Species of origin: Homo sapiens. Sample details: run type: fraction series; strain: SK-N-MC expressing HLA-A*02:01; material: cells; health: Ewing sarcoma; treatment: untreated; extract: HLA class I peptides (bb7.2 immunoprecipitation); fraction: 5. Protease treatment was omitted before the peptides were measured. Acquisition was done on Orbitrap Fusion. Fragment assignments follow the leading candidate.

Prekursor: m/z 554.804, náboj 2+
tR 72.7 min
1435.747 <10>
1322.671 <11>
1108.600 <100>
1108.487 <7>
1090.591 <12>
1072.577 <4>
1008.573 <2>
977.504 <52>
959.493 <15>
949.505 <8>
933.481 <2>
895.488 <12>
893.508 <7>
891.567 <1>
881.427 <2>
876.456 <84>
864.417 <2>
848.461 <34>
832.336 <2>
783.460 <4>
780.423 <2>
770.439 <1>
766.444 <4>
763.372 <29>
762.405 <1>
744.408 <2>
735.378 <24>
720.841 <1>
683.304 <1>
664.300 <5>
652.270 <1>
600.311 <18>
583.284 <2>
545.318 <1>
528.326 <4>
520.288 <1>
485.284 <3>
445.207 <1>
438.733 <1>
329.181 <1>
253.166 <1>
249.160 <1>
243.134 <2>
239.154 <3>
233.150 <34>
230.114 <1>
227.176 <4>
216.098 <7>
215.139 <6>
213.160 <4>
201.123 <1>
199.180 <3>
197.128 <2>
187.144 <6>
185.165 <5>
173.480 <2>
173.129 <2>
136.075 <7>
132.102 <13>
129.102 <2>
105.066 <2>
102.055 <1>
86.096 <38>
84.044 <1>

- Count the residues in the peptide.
  A total of 9 residues.

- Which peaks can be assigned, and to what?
  84.044 [Q-NH3 immonium], 86.096 [L/I immonium], 132.102 [y1], 136.075 [Y immonium], 215.139 [y2-H2O], 216.098 [b2], 233.150 [y2], 329.181 [b3], 438.733 [b7^2], 485.284 [b4], 583.284 [b5-NH3], 600.311 [b5], 735.378 [a6], 763.372 [b6], 780.423 [y6], 848.461 [a7], 876.456 [b7], 893.508 [y7], 949.505 [a8], 959.493 [b8-H2O], 977.504 [b8], 1108.600 [prec]

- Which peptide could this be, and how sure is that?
  SQLRDYITL
Estimated probability: 0.99
Other candidates: -